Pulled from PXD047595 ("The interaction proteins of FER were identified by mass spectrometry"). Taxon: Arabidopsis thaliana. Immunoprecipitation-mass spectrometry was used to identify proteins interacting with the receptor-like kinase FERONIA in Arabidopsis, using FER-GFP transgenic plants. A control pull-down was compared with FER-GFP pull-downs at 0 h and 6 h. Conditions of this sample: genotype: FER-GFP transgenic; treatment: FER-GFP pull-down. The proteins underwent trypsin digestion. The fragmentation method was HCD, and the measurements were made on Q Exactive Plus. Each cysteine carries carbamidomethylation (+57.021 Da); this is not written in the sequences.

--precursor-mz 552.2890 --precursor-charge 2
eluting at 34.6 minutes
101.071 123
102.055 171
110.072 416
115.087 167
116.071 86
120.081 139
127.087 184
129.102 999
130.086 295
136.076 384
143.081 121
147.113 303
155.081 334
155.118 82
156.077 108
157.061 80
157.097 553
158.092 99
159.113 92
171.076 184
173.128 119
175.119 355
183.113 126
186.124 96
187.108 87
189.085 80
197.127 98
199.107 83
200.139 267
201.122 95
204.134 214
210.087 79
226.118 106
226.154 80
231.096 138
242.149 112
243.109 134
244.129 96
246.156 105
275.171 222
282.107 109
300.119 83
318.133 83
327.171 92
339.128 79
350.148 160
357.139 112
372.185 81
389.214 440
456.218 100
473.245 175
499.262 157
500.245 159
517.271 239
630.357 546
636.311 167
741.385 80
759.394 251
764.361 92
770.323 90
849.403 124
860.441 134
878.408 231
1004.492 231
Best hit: VGSTELQNAGK
Match confidence: 0.99
Chemical formula: C45H78N14O18
Calculated monoisotopic mass: 1102.5619 Da
Matched intensity: 52%
Bond coverage: 10 of 10
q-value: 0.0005
Observed mass: 1102.563 Da
Cleavage: one end was not made by the enzyme
Order not fixed by the main ion series: none
Identified fragments:
101.071  immonium Q
102.055  immonium E
129.102  a2
130.086  y1-NH3
147.113  y1
157.097  b2
171.076  internal-ST-H2O
186.124  y2-H2O
187.108  y2-NH3
189.085  internal-ST
204.134  y2
226.118  b3-H2O
231.096  internal-TE
242.149  internal-LQ
243.109  internal-QN
244.129  b3
275.171  y3
372.185  y4-NH3
389.214  y4
500.245  y5-NH3
517.271  y5
630.357  y6
741.385  y7-H2O
759.394  y7
860.441  y8
1004.492  y10